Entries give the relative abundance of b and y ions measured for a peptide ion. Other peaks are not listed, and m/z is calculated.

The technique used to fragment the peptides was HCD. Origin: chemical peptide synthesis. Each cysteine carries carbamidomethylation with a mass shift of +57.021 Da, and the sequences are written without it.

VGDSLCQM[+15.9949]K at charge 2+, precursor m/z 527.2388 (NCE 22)
147.113 / 135 "y1";
157.097 / 391 "b2";
272.124 / 433 "b3";
294.148 / 112 "y2";
348.164 / 20 "y5^2";
359.156 / 171 "b4";
391.680 / 55 "y6^2";
422.207 / 186 "y3";
449.194 / 443 "y7^2";
472.240 / 255 "b5";
477.705 / 477 "y8^2";
582.237 / 963 "y4";
632.271 / 71 "b6";
695.321 / 375 "y5";
760.329 / 44 "b7";
782.354 / 529 "y6";
897.380 / 682 "y7";
907.365 / 97 "b8";
954.402 / 999 "y8"

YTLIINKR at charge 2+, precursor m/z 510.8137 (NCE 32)
175.119 / 163 "y1";
265.118 / 356 "b2";
265.674 / 29 "y4^2";
303.214 / 44 "y2";
322.216 / 143 "y5^2";
378.202 / 98 "b3";
378.758 / 390 "y6^2";
417.257 / 234 "y3";
429.282 / 295 "y7^2";
491.286 / 36 "b4";
530.341 / 999 "y4";
604.370 / 3 "b5";
643.425 / 880 "y5";
756.509 / 937 "y6";
857.557 / 253 "y7"

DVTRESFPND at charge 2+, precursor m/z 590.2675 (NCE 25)
134.045 / 16 "y1";
215.103 / 44 "b2";
248.088 / 38 "y2";
316.150 / 6 "b3";
344.667 / 4 "b6^2";
345.140 / 710 "y3";
418.201 / 13 "b7^2";
466.727 / 55 "b8^2";
472.251 / 18 "b4";
492.209 / 53 "y4";
523.749 / 26 "b9^2";
579.241 / 2 "y5";
601.294 / 19 "b5";
688.326 / 102 "b6";
708.284 / 3 "y6";
835.394 / 999 "b7";
864.385 / 11 "y7";
932.447 / 3 "b8";
965.432 / 61 "y8";
1046.490 / 12 "b9"

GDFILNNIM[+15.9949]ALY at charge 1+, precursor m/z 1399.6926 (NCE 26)
320.124 / 78 "b3";
433.208 / 196 "b4";
513.238 / 167 "y4";
546.292 / 177 "b5";
626.322 / 62 "y5";
660.335 / 155 "b6";
774.378 / 502 "b7";
854.408 / 225 "y7";
887.462 / 905 "b8";
967.492 / 262 "y8";
1034.498 / 381 "b9";
1105.535 / 999 "b10";
1218.619 / 931 "b11"

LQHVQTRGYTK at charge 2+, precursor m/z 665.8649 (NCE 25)
242.150 / 115 "b2";
248.160 / 96 "y2";
379.209 / 280 "b3";
478.277 / 112 "b4";
545.294 / 999 "y9^2";
592.812 / 223 "b10^2";
609.323 / 220 "y10^2";
725.394 / 77 "y6";
853.453 / 234 "y7";
952.521 / 296 "y8";
1083.569 / 126 "b9";
1089.580 / 356 "y9"

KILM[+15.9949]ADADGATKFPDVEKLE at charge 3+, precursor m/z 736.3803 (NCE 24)
148.060 / 120 "y1";
242.186 / 159 "b2";
261.145 / 318 "y2";
355.270 / 56 "b3";
389.239 / 220 "y3";
415.219 / 110 "y7^2";
488.753 / 161 "y8^2";
501.750 / 55 "b10^2";
518.282 / 89 "y4";
552.274 / 70 "b11^2";
552.800 / 94 "y9^2";
573.343 / 48 "b5";
603.324 / 66 "y10^2";
616.321 / 180 "b12^2";
617.350 / 105 "y5";
667.354 / 387 "y12^2";
688.370 / 118 "b6";
689.855 / 809 "b13^2";
732.377 / 47 "y6";
738.382 / 41 "b14^2";
759.407 / 42 "b7";
760.386 / 64 "y14^2";
795.895 / 263 "b15^2";
817.899 / 51 "y15^2";
829.430 / 999 "y7";
845.429 / 169 "b16^2";
853.418 / 153 "y16^2";
874.434 / 288 "b8";
909.951 / 702 "b17^2";
926.935 / 113 "y17^2";
931.455 / 107 "b9";
973.998 / 588 "b18^2";
976.499 / 349 "y8";
983.477 / 417 "y18^2";
1002.492 / 240 "b10";
1030.540 / 57 "b19^2";
1040.019 / 225 "y19^2";
1103.540 / 300 "b11";
1231.635 / 82 "b12"

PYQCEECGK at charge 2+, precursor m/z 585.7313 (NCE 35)
147.113 / 375 "y1";
204.134 / 531 "y2";
261.123 / 706 "b2";
364.165 / 967 "y3";
389.182 / 369 "b3";
493.208 / 311 "y4";
622.250 / 308 "y5";
782.281 / 999 "y6";
910.339 / 838 "y7";
1073.403 / 760 "y8"

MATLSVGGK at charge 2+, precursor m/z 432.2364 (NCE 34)
147.113 / 129 "y1";
203.085 / 417 "b2";
204.134 / 205 "y2";
261.156 / 999 "y3";
280.674 / 8 "y6^2";
304.133 / 138 "b3";
331.198 / 6 "y7^2";
360.224 / 455 "y4";
447.256 / 936 "y5";
560.340 / 349 "y6";
661.388 / 699 "y7";
732.425 / 452 "y8"

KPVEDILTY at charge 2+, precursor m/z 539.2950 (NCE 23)
182.081 / 654 "y1";
226.155 / 8 "b2";
283.129 / 673 "y2";
325.223 / 20 "b3";
341.692 / 6 "b6^2";
396.213 / 31 "y3";
398.234 / 40 "b7^2";
448.758 / 217 "b8^2";
454.266 / 13 "b4";
509.297 / 7 "y4";
569.293 / 25 "b5";
682.377 / 191 "b6";
753.367 / 8 "y6";
795.461 / 999 "b7";
896.509 / 840 "b8"